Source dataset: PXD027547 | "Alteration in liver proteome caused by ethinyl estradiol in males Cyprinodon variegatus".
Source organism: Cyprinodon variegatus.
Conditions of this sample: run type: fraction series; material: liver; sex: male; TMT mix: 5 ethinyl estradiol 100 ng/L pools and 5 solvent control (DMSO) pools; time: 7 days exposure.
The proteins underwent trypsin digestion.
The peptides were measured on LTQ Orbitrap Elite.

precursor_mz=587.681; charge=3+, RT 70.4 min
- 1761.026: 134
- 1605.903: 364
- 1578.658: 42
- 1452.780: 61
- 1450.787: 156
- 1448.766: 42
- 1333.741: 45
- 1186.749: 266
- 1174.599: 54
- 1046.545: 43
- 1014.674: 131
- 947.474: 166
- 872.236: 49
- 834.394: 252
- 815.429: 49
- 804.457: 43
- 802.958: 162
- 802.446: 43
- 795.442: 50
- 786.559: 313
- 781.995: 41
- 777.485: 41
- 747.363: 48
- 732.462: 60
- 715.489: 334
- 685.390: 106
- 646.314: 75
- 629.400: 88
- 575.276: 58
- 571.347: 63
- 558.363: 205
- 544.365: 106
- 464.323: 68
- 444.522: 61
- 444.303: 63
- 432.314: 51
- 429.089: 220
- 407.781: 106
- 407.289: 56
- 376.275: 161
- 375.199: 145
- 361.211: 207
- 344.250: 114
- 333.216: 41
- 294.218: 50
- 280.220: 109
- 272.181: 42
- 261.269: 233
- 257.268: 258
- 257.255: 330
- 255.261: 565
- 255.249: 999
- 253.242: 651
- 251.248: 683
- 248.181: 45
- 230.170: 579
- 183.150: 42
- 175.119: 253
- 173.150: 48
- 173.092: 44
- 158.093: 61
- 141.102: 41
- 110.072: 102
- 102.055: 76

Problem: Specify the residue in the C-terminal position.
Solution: It is arginine (R).

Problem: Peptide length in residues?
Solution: It contains 12 residues.

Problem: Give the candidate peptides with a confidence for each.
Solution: (tmt)-K(tmt)QVLSTAAEAER - 99%

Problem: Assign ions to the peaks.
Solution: y1 at 175.12; y3 at 375.20; y5 at 575.28; y6 at 646.31; y7 at 747.36; y8 at 834.39; y9 at 947.47; y10 at 1046.55; y11 at 1174.60; b1++ at 294.22; b2 at 715.49; b3++ at 407.78; b4++ at 464.32; b5 at 1014.67; b6++ at 558.36; b7 at 1186.75; b8++ at 629.40; y1-NH3 at 158.09; a3 at 786.56; p at 1761.03; imm(E) at 102.06; cleaved tag at 230.17